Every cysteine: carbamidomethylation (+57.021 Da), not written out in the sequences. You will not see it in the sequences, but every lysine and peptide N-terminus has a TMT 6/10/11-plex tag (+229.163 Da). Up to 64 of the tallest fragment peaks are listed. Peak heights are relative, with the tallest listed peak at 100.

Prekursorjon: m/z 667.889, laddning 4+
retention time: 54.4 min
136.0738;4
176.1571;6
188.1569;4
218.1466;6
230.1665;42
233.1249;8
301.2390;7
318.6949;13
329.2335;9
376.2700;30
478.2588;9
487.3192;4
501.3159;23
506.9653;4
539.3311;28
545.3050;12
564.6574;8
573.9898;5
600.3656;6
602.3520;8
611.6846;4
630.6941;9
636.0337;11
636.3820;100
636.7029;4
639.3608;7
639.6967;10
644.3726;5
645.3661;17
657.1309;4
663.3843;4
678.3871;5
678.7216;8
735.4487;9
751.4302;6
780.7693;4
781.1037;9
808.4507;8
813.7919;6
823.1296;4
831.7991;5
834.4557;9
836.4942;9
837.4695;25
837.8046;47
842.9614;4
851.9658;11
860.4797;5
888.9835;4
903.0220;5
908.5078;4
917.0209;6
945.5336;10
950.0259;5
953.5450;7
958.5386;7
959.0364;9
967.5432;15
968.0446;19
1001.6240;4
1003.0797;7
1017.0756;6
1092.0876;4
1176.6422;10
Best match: VSEVKPTYRNSITVPYK
Est. probability: 99%
PTMs: only the fixed ones; Calculated monoisotopic mass: 2667.5568 Da; Explained intensity: 66%; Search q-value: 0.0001; Organism: Mus musculus; Observed mass: 2667.527 Da
Fragment matches: y1+ at 376.2700, y2+ at 539.3311, y3+ at 636.3820, y3++ at 318.6949, y4+ at 735.4487, y5+ at 836.4942, y12++ at 834.4557, y16+++ at 780.7693, b1+ at 329.2335, b3+ at 545.3050, b4+ at 644.3726, b5+ at 1001.6240, b5++ at 501.3159, b7++ at 600.3656, b9+++ at 506.9653, b11++ at 860.4797, b11+++ at 573.9898, b12++ at 917.0209, b12+++ at 611.6846, b13++ at 967.5432, b13+++ at 645.3661, b14++ at 1017.0756, b14+++ at 678.3871, b9-NH3++ at 751.4302, b10-NH3++ at 808.4507, b11-NH3++ at 851.9658, b12-NH3++ at 908.5078, b13-H2O++ at 958.5386, b13-NH3++ at 959.0364, a1+ at 301.2390, precursor-H2O++++ at 663.3843, imm Y at 136.0738, tag ion at 230.1665, b14+++ isotope at 678.7216, y16+++ isotope at 781.1037, b13++ isotope at 968.0446

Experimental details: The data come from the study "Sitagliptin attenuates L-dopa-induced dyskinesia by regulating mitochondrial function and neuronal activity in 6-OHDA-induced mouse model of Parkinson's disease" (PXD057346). Sample organism: Mus musculus. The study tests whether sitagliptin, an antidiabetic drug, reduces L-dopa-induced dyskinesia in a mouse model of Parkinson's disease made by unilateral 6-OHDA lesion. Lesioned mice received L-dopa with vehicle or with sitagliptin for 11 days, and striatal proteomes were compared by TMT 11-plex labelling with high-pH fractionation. Recorded for this sample: run type: fraction series; material: striatum; mixed conditions: vehicle + L-dopa and sitagliptin + L-dopa; fraction: fraction 01. Cleaved with trypsin. Instrument: Orbitrap Exploris 240 (fragmentation by HCD).